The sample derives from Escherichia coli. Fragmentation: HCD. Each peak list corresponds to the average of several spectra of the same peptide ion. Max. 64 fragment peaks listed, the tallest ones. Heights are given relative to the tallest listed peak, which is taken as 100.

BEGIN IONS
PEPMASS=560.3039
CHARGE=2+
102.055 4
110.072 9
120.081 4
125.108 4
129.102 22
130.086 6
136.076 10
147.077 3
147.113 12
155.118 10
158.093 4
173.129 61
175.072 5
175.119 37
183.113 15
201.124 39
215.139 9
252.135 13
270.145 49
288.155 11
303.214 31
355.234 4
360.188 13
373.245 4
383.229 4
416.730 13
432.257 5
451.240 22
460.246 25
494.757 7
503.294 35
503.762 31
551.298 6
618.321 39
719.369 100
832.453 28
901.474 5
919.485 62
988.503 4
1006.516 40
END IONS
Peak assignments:
719.369 → y6
919.485 → y8
173.129 → a2
270.145 → b3-H2O
1006.516 → y9
201.124 → b2
618.321 → y5
175.119 → y1
503.294 → y4
303.214 → y2
503.762 → y9^2+
832.453 → y7
460.246 → y8^2+
451.240 → y8-H2O^2+
183.113 → b2-H2O
360.188 → y6^2+
416.730 → y7^2+
288.155 → b3
215.139 → internal LT
494.757 → y9-H2O^2+
551.298 → p-H2O^2+
432.257 → y3
175.072 → internal SS
901.474 → y8-H2O
988.503 → y9-H2O
158.093 → y1-NH3
102.055 → imm. E
383.229 → b4-H2O
147.077 → internal SS-CO
Best hit: LSSLTDAEKR (very high)
Theoretical neutral mass: 1118.5932 Da | Matched intensity: 88% | From protein: L-threonine dehydratase catabolic TdcB (tdcB, P0AGF6) | Organism: Escherichia coli